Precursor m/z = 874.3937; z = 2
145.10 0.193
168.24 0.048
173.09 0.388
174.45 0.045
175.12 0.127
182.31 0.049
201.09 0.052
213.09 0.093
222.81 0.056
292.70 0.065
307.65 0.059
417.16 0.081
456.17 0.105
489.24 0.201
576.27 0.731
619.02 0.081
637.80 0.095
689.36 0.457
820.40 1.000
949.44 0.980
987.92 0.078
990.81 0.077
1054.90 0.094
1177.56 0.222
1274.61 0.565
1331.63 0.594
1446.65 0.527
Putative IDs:
1) TAEDGPDLEMLSGQER (prob. 99%)
Molecular formula: C70H114N20O30S
Mass error: -0.1 ppm
Matched intensity: 91%
Cleavages seen: 11 of 15
From protein: Peptidyl-prolyl cis-trans isomerase FKBP8 (Fkbp8, O35465)
Protein positions: 192-207
Labelled peaks: {"y7": 820.40, "y8": 949.44, "y5": 576.27, "y12": 1331.63, "y11": 1274.61, "y13": 1446.65, "y6": 689.36, "b2": 173.09, "y10": 1177.56, "y4": 489.24, "a2": 145.10, "y1": 175.12, "b5-18": 456.17, "y11(2+)": 637.80, "internal PD": 213.09, "b4": 417.16, "internal AE": 201.09}

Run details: The sample was taken from Mus musculus. Experimental condition: material: RNA pull-down eluate from differentiated neuronal cell lysate; extract: desthiobiotinylated RNA affinity purification. The sample was digested using trypsin. Instrument | Q Exactive HF. Fragment peaks have been charge-reduced to 1+ wherever their charge could be determined.